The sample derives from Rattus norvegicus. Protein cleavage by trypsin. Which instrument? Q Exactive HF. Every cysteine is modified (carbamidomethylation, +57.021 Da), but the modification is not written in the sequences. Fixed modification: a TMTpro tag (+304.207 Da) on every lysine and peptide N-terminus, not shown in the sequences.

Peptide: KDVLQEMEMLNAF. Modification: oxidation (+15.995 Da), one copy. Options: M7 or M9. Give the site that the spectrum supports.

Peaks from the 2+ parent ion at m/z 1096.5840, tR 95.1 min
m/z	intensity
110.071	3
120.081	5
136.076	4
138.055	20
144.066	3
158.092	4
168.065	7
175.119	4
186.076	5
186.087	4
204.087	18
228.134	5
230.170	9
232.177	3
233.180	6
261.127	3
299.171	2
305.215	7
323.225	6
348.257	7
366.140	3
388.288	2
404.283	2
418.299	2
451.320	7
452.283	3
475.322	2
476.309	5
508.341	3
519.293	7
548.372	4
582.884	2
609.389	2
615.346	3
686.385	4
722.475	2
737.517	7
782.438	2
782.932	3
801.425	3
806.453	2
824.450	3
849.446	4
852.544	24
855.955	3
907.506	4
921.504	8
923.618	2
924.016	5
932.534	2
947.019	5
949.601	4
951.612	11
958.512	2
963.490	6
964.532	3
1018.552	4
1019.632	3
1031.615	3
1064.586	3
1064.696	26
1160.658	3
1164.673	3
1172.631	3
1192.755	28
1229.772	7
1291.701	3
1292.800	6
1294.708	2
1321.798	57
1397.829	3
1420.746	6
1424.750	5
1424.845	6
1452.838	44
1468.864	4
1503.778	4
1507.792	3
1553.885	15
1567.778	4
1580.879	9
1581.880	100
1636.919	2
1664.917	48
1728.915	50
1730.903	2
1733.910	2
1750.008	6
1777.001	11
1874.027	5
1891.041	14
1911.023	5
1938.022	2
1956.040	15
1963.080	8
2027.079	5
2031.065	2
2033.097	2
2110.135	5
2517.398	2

Site: M9. Peptide: KDVLQEMEM[+15.9949]LNAF. Judged by b7 at 1452.838 and b8 at 1581.880, the fit is to M9 and not to M7.

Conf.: 0.99
Assignments: 120.081 (immonium F); 158.092 (int NA-CO); 186.087 (int NA); 228.134 (int LN); 261.127 (int M[+15.9949]L); 299.171 (int LNA); 305.215 (whole tag); 737.517 (b1); 782.438 (b8-H2O^2); 782.932 (b8-NH3^2); 852.544 (b2); 855.955 (b9-H2O^2); 921.504 (b10^2); 923.618 (a3); 951.612 (b3); 1064.586 (prec-CH4SO^2); 1064.696 (b4); 1192.755 (b5); 1321.798 (b6); 1424.845 (a7); 1452.838 (b7); 1553.885 (a8); 1581.880 (b8); 1664.917 (b9-CH4SO); 1728.915 (b9); 1938.022 (b11-H2O); 1956.040 (b11); 1963.080 (b12-CH4SO); 2027.079 (b12)